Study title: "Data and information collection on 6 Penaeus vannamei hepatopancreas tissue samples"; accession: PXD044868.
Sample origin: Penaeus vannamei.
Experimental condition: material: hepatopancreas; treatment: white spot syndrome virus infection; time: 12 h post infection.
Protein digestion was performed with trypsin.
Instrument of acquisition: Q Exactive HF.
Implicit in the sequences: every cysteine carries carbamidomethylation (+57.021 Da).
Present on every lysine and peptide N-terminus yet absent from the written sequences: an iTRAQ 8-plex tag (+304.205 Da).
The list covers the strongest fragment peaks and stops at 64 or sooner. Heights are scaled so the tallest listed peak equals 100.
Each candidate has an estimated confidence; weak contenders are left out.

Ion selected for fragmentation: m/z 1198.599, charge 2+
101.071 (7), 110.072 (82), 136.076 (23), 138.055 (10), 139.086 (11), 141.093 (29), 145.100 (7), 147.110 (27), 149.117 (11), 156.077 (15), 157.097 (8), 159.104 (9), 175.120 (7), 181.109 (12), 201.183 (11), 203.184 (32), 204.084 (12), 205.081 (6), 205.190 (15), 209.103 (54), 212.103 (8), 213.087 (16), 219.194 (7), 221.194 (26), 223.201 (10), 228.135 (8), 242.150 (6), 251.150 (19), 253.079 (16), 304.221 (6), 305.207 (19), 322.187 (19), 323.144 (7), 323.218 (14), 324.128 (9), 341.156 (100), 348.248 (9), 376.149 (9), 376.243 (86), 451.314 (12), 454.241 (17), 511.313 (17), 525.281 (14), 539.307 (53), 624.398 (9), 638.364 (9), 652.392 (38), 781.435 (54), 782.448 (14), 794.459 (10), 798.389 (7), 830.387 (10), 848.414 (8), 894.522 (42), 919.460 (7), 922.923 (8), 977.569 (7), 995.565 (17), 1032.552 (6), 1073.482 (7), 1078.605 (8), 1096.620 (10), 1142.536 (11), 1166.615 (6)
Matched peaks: 341.156 is y3 +HAN | 454.241 is y4 +I | 525.281 is y5 +A | 638.364 is y6 +L | 794.459 is y8 +GV | 376.243 is b1 +A | 539.307 is b2 +Y | 652.392 is b3 +I | 781.435 is b4 +E | 894.522 is b5 +I | 995.565 is b6 +T | 1096.620 is b7 +T | 323.144 is y3-H2O | 324.128 is y3-NH3 | 977.569 is b6-H2O | 1078.605 is b7-H2O | 348.248 is a1 | 511.313 is a2 | 624.398 is a3 | 157.097 is internal GV | 181.109 is internal HA-CO | 209.103 is internal HA | 251.150 is internal IH | 322.187 is internal AIH | 110.072 is immonium H | 136.076 is immonium Y
Proposed peptide: AYIEITTM(ox)EDDGVLAIHAN
Estimated probability: 0.99
Alternative assignments: none
Modified residues: oxidation on M8 | Formula: C97[13C]7H166N25[15N]O36S | Intensity explained: 62% | Bonds covered: 12 of 18 | Precursor neutral mass: 2395.183 Da | Peptide ends: one end was not made by the enzyme | Stretches of unproven order: M8-D11, G12-V13, H17-N19